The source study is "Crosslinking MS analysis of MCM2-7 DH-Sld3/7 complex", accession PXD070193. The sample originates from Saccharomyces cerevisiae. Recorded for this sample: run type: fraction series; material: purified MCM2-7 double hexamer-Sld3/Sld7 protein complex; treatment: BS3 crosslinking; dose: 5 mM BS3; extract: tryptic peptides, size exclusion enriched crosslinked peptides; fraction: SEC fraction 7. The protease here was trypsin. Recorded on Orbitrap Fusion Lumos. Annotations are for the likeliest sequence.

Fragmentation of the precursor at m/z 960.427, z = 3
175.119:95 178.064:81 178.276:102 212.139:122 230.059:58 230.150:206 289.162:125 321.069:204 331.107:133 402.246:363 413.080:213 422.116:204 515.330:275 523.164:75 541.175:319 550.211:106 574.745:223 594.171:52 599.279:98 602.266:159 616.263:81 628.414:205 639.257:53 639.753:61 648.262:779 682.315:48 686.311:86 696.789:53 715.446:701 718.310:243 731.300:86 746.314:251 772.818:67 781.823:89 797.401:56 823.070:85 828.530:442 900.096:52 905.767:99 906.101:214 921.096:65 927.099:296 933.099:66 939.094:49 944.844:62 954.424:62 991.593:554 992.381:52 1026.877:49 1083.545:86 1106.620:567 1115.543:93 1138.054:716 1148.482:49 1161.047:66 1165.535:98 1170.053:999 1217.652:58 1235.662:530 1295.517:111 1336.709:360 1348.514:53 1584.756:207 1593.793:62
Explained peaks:
| m/z | ion |
|---|---|
| 175.119 | y1 |
| 289.162 | y2 |
| 402.246 | y3 |
| 515.330 | y4 |
| 628.414 | y5 |
| 715.446 | y6 |
| 828.530 | y7 |
| 991.593 | y8 |
| 1106.620 | y9 |
| 1235.662 | y10 |
| 1336.709 | y11 |
| 1584.756 | y13 |
| 1165.535 | y19++ |
| 321.069 | b2 |
| 422.116 | b3 |
| 550.211 | b4 |
| 992.381 | b8 |
| 1148.482 | b9 |
| 574.745 | b9++ |
| 1295.517 | b10 |
| 648.262 | b10++ |
| 696.789 | b11++ |
| 944.844 | b15++ |
| 1217.652 | y10-H2O |
| 639.257 | b10-H2O++ |
| 639.753 | b10-NH3++ |
| 939.094 | precursor-CH4SO+++ |
| 954.424 | precursor-H2O+++ |
| 212.139 | int TK-H2O |
| 230.150 | int TK |
| 594.171 | int PC(triox)TED |
| 599.279 | int PESER |
| 746.314 | int PESERM(ox) |
Top hit: C(cam)C(cam)TKPESERM(ox)PC(triox)TEDYLSLILNR (0.90)
Formula: C116H191N33O44S4
Bonds covered: 18 of 22
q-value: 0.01
Protein match: Albumin (ALB, P02769)
Position in protein: 460-482
Species: Bos taurus
Stretches of unproven order: P5-E8